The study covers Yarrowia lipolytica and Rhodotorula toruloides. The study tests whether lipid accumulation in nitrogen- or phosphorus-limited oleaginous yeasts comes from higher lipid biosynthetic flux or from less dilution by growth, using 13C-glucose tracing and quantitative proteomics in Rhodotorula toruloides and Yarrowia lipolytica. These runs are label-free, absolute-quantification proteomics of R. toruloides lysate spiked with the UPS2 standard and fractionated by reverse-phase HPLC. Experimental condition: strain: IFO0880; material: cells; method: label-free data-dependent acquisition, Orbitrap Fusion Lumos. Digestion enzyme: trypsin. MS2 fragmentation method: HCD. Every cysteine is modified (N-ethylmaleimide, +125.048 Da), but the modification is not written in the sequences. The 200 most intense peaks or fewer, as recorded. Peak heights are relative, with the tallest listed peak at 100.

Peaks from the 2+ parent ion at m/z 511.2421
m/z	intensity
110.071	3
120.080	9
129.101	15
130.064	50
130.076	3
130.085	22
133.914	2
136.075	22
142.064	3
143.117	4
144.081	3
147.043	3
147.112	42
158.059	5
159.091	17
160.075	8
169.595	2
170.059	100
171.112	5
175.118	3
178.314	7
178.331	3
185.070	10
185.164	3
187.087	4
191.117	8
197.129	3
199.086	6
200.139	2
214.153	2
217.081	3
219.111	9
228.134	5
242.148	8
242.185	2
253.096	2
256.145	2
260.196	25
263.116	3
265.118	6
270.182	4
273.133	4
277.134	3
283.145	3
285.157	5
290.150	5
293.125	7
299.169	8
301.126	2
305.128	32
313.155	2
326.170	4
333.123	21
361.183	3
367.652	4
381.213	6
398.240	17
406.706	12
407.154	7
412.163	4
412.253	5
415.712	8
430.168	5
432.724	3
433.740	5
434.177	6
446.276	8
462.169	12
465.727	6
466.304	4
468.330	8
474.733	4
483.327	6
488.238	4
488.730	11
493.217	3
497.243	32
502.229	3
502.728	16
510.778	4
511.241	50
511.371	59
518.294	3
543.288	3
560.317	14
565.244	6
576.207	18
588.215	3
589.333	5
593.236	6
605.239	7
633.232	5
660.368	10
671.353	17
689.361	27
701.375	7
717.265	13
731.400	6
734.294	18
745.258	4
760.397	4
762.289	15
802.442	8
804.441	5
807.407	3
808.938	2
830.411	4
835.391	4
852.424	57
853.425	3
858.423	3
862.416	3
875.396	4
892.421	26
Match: no reliable match